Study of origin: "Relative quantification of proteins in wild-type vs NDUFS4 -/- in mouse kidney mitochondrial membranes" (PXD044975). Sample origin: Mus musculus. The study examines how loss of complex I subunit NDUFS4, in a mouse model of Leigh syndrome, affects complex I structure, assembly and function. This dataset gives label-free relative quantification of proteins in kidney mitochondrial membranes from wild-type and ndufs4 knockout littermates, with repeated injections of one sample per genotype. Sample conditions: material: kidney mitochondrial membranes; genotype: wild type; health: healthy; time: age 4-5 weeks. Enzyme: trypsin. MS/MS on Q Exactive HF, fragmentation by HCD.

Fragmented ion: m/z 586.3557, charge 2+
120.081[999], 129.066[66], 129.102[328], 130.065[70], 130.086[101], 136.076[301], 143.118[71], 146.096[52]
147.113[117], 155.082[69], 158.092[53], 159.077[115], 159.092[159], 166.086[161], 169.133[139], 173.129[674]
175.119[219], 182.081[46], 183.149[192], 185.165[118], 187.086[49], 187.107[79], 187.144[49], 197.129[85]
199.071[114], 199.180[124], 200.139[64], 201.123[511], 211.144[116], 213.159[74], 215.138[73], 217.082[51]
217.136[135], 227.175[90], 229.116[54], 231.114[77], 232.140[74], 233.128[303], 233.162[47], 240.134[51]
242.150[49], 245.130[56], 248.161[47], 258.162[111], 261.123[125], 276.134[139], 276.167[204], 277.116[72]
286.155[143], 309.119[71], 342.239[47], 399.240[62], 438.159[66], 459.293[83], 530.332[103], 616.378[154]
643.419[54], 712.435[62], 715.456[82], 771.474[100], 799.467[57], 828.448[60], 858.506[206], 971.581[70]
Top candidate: SLLSGALAGALAK
P(correct): 99%
Runners-up: none close
Modifications: none
Theoretical neutral mass: 1170.6972 Da
Bonds covered: 7 of 12
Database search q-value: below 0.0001
Neutral mass: 1170.697 Da
Peptide ends: one end was not made by the enzyme
Peak assignments: [(147.113, "y1"), (459.293, "y5"), (530.332, "y6"), (643.419, "y7"), (771.474, "y9"), (858.506, "y10"), (971.581, "y11"), (201.123, "b2"), (129.102, "y1-H2O"), (130.086, "y1-NH3"), (200.139, "y2-H2O"), (173.129, "a2"), (242.150, "internal GAL")]